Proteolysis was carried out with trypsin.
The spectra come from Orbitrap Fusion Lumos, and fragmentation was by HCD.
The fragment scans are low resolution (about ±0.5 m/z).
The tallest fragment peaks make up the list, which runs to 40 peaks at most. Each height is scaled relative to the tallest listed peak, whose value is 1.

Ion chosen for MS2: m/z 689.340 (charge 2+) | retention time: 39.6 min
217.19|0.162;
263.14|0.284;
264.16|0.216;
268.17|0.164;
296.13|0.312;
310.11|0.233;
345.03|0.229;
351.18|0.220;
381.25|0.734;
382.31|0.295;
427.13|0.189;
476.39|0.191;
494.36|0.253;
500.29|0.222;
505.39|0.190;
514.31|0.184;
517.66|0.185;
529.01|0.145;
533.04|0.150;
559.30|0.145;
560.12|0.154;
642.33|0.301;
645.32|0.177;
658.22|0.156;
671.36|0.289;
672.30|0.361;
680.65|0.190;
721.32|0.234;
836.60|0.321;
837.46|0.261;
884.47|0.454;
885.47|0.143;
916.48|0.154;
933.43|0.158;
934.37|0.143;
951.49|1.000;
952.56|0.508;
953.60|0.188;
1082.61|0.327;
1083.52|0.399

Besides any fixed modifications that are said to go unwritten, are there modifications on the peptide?
Yes, specifically cyclisation to pyroglutamate on the N-terminus.

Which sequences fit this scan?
{"[-17.0265]-QAIMDDNLLAYK": "very strong"}

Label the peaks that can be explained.
a3 (268.17); b3 (296.13); y2 (310.11); y3 (381.25); b4 (427.13); y4-H2O or y8++ (476.39); y4 (494.36); a5 (514.31); prec-H2O++ (680.65); y6 (721.32); y7 (836.60); b8 (884.47); b8 isotope (885.47); y8-H2O (933.43); y8 (951.49); y8 isotope (952.56); y9 (1082.61)

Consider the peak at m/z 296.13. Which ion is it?
The m/z 296.13 peak is b3, meaning the first 3 residues (QAI), charge 1+.

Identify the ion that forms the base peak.
At m/z 951.49 the ion is y8, which denotes the last 8 residues (DDNLLAYK), charge 1+.

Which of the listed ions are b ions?
b3, b4 and b8.